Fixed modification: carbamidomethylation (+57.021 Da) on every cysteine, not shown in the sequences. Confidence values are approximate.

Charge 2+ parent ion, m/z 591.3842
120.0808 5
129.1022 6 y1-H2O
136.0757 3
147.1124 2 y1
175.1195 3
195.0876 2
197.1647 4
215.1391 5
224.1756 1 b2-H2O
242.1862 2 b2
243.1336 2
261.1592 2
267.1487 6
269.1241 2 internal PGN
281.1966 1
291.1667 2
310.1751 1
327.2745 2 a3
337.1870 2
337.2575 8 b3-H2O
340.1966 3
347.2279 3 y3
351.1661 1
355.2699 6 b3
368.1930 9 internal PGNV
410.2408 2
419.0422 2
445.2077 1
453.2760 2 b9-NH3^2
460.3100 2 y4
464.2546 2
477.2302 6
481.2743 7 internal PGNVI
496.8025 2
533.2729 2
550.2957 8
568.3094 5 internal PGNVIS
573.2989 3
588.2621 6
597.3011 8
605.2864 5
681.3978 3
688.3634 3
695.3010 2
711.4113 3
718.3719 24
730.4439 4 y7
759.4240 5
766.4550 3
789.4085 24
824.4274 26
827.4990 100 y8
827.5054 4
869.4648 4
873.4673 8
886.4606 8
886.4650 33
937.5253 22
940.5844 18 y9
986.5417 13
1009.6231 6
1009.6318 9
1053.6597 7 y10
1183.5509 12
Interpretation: KLIPGNVISLK
Certainty: 0.99
Elemental formula: C55H100N14O14; Theoretical neutral mass: 1180.7543 Da; Intensity explained: 38%; Bond coverage: 7 of 10; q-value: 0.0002
Probable co-eluting peptide: FFPALQGESGK (2+, m/z 590.80): y3 (291.17) | y5 (477.23) | y6 (605.29) | y7 (718.37) | y8 (789.41) | y9 (886.46)

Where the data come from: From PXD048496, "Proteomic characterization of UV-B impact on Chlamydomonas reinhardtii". The biological source of the sample is Chlamydomonas reinhardtii. Conditions of this sample: material: cells, membrane-enriched pellet; treatment: UV-B; time: 16 h; medium: High Salt Medium. Peptides were generated by digestion with trypsin. Spectra were acquired on Q Exactive HF.